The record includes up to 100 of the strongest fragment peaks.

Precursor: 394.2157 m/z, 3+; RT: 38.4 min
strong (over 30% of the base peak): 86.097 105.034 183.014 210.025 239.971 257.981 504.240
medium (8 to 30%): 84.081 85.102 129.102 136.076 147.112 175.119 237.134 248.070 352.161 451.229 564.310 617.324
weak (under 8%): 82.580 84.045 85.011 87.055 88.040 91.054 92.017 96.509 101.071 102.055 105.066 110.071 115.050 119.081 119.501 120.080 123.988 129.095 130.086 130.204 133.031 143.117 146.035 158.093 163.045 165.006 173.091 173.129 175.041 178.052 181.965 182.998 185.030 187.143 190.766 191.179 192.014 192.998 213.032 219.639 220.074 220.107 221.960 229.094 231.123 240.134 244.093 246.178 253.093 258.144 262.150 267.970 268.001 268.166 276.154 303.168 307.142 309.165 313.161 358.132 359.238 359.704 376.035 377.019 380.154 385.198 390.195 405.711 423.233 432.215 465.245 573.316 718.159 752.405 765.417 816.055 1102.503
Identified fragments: [(86.097, "immonium L/I"), (504.240, "y5"), (129.102, "y1-H2O"), (352.161, "b3"), (84.081, "immonium K-NH3"), (451.229, "b4"), (147.112, "y1"), (237.134, "b2"), (617.324, "y6"), (564.310, "b5"), (110.071, "immonium H"), (130.086, "y1-NH3"), (87.055, "immonium N"), (84.045, "immonium E-H2O"), (102.055, "immonium E"), (465.245, "internal HDVI"), (423.233, "a4"), (258.144, "y2-H2O"), (229.094, "internal GGN"), (358.132, "internal GGNE"), (276.154, "y2"), (390.195, "y3"), (309.165, "y6 2+"), (88.040, "immonium D")]
Peptide call: VHDVIIGGNEK
Certainty: secure
Lower-ranked matches: none
PTMs: none | Molecular formula: C51H85N15O17 | Explained intensity: 39% | Bonds covered: 8 of 10 | Organism: Arabidopsis thaliana | Residues whose order the peaks leave open: V1-H2

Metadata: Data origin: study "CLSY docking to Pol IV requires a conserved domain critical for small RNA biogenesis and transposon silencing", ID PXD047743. The sample derives from Arabidopsis thaliana. Recorded for this sample: material: flowers, immunoprecipitated. The digesting enzyme was trypsin. For these measurements the instrument was Q Exactive.